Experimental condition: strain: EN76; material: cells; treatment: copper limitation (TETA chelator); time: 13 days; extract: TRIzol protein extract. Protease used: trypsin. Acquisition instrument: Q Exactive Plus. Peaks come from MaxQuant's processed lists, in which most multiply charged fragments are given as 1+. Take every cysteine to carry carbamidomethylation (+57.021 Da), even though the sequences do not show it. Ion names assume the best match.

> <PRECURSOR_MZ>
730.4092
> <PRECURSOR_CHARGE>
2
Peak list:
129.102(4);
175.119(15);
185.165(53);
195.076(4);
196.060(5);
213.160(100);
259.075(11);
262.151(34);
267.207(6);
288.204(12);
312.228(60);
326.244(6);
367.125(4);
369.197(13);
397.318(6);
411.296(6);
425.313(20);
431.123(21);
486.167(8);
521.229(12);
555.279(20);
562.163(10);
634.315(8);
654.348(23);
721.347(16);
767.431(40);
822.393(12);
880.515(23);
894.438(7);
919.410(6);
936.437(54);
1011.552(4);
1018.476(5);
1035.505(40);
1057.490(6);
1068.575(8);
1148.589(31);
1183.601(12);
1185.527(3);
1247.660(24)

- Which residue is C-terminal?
  Arginine, i.e. R.

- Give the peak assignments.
  m/z 175.119: y1
m/z 262.151: y2
m/z 521.229: y5
m/z 634.315: y6
m/z 721.347: y7
m/z 822.393: y8
m/z 936.437: y9
m/z 1035.505: y10
m/z 1148.589: y11
m/z 1247.660: y12
m/z 213.160: b2
m/z 312.228: b3
m/z 425.313: b4
m/z 919.410: y9-17
m/z 1018.476: y10-17
m/z 185.165: a2
m/z 397.318: a4
m/z 326.244: internal IVL

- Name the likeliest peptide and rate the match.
  VIVLVNTSLGSDSR
How sure: 99%